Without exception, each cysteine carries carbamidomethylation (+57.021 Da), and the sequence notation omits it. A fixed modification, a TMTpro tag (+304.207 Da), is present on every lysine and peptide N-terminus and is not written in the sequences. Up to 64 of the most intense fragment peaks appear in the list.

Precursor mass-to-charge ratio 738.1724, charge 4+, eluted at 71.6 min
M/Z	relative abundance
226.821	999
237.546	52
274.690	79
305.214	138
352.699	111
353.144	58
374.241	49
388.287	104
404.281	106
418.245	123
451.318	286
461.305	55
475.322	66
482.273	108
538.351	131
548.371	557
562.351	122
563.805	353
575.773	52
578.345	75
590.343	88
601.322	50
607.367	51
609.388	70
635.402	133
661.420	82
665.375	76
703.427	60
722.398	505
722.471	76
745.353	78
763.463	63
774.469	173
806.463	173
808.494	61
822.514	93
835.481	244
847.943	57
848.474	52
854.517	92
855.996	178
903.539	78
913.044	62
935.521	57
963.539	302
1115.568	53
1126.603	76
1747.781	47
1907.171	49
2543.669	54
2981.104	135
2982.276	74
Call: TTASGLQYIVEKEGTGASPK (prob. 99%)
Modified residues: only the fixed ones; Molecular formula: C112[13C]21H220N26[15N]6O41; Precursor error: -1.2 ppm; Bond coverage: 12 of 19; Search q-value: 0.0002; Protein's organism: Bdellovibrio bacteriovorus; Observed mass: 2948.660 Da
Peak annotations:
m/z 274.690: y2++
m/z 305.214: intact tag
m/z 451.318: y1+
m/z 548.371: y2+
m/z 578.345: b3+
m/z 635.402: y3+
m/z 661.420: internal VEK
m/z 665.375: b4+
m/z 722.398: b5+
m/z 763.463: y5+
m/z 806.463: y10++
m/z 835.481: b6+
m/z 855.996: y11++
m/z 963.539: b7+
m/z 1126.603: b8+

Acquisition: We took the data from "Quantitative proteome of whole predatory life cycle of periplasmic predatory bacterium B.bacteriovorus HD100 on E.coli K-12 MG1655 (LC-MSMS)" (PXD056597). The sample comes from Bdellovibrio bacteriovorus HD100. Sample details: strain: HD100 and K-12 MG1655; material: cell pellet; genotype: wild type; medium: Ca/HEPES buffer. Enzyme: trypsin. Instrument of acquisition: Orbitrap Fusion Lumos.